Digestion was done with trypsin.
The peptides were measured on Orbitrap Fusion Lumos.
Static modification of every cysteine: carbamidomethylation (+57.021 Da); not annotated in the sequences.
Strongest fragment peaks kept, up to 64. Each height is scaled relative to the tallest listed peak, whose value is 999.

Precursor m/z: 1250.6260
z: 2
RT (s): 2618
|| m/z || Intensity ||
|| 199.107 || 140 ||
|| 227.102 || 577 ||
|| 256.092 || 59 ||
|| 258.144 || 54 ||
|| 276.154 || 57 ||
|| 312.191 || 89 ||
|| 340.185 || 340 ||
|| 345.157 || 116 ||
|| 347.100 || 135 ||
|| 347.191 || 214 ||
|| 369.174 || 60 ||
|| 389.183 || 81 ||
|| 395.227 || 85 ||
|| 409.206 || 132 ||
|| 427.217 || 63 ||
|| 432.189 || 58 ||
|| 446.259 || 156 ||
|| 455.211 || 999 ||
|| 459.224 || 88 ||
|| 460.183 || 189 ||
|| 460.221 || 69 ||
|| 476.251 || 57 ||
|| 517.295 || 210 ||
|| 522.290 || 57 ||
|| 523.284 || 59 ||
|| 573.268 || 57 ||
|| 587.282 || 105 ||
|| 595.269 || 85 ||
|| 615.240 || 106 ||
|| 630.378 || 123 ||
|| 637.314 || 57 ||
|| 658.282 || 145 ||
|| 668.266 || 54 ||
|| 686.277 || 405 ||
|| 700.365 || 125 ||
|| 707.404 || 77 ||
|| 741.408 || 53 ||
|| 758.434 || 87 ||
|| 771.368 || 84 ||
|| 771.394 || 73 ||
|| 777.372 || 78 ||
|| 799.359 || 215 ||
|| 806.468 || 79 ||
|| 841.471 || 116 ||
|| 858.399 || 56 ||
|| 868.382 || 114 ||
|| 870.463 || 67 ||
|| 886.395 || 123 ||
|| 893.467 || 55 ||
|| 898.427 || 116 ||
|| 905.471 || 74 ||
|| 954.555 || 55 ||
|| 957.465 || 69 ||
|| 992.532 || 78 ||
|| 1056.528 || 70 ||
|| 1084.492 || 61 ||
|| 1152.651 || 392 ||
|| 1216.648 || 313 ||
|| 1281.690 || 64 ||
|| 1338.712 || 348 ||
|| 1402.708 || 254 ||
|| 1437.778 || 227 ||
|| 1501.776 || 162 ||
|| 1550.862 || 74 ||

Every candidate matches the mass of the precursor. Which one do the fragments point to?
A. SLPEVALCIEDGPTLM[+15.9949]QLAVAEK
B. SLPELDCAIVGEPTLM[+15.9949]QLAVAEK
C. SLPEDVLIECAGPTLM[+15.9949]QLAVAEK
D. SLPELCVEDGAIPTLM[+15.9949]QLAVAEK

Answer: B
Totals of matched b and y ions: 9 for A, 12 for B, 9 for C and 9 for D.

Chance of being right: 99%
Annotated peaks: 258.144 -> y2-H2O | 276.154 -> y2 | 312.191 -> internal-PTL | 340.185 -> internal-LPE | 345.157 -> internal-CAI | 347.100 -> internal-DCA | 347.191 -> y3 | 389.183 -> internal-LM[+15.9949]Q | 409.206 -> b4-H2O | 427.217 -> b4 | 446.259 -> y4 | 455.211 -> internal-PELD | 459.224 -> internal-PTLM[+15.9949] | 460.183 -> internal-LDCA | 460.221 -> internal-M[+15.9949]QLA | 517.295 -> y5 | 522.290 -> b5-H2O | 587.282 -> internal-PTLM[+15.9949]Q | 615.240 -> internal-PELDC | 630.378 -> y6 | 637.314 -> b6-H2O | 686.277 -> internal-PELDCA | 700.365 -> internal-PTLM[+15.9949]QL | 741.408 -> y7-NH3 | 758.434 -> y7 | 841.471 -> y8-CH4SO | 858.399 -> a8 | 868.382 -> b8-H2O | 886.395 -> b8 | 905.471 -> y8 | 954.555 -> y9-CH4SO | 1152.651 -> y11-CH4SO | 1216.648 -> y11 | 1281.690 -> y12-CH4SO | 1338.712 -> y13-CH4SO | 1402.708 -> y13 | 1437.778 -> y14-CH4SO | 1501.776 -> y14 | 1550.862 -> y15-CH4SO